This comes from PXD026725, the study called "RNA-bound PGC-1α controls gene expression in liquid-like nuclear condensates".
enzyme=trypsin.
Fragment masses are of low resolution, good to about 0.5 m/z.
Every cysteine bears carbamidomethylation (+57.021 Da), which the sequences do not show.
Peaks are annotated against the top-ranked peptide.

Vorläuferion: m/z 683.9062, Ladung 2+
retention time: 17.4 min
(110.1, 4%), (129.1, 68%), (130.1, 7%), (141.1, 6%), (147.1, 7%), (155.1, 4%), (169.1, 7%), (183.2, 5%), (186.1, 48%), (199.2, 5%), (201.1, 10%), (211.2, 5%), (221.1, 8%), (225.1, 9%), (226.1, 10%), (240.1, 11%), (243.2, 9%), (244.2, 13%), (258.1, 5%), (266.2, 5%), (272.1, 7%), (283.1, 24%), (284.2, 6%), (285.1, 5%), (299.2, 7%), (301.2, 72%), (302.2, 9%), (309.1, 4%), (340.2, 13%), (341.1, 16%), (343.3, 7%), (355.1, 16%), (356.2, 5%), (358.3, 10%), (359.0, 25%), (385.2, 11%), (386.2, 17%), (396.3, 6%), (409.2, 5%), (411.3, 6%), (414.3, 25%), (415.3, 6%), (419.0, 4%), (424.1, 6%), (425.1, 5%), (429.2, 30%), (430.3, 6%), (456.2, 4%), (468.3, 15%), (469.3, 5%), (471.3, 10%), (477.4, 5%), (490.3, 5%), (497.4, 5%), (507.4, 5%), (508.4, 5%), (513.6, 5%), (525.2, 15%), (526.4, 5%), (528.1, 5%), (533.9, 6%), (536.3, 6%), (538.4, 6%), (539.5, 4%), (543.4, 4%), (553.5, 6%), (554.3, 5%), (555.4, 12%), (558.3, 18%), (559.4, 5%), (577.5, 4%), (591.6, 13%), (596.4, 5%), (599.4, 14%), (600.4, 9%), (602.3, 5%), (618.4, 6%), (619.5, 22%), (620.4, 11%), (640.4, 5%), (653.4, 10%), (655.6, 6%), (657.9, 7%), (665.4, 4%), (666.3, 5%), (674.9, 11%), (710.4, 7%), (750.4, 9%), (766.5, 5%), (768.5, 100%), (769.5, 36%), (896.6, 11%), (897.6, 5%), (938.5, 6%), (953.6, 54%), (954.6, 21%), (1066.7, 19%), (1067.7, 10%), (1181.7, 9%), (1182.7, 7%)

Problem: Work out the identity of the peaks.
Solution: 147.1 y1 +K, 244.2 y2 +P, 429.2 y4 +KG, 558.3 y5 +E, 768.5 y7 +PI, 896.6 y8 +K, 953.6 y9 +G, 1181.7 y11 +DI, 591.6 y11(2+), 186.1 b2 +GK, 414.3 b4 +DI, 471.3 b5 +G, 599.4 b6 +K, 938.5 b9 +PIE, 129.1 y1-H2O, 226.1 y2-H2O, 411.3 y4-H2O, 653.4 y6-H2O, 750.4 y7-H2O, 169.1 b2-NH3, 283.1 b3-H2O, 396.3 b4-H2O, 386.2 a4, 301.2 y3 or b3, 1066.7 y10 or b10, 674.9 parent-H2O(2+), 415.3 b4 isotope, 430.3 y4 isotope, 559.4 y5 isotope, 769.5 y7 isotope, 897.6 y8 isotope, 954.6 y9 isotope, 1182.7 y11 isotope

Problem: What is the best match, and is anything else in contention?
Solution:
- GKDIGKPIEKGPK (prob. 0.99)

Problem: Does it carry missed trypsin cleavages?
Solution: 2 found, after K2 and K10.

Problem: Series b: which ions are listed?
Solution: b2, b4, b5, b6 and b9.

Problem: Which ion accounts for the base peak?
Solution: Ion: y7. m/z: 768.5. Corresponds to the last 7 residues (PIEKGPK), charge 1+.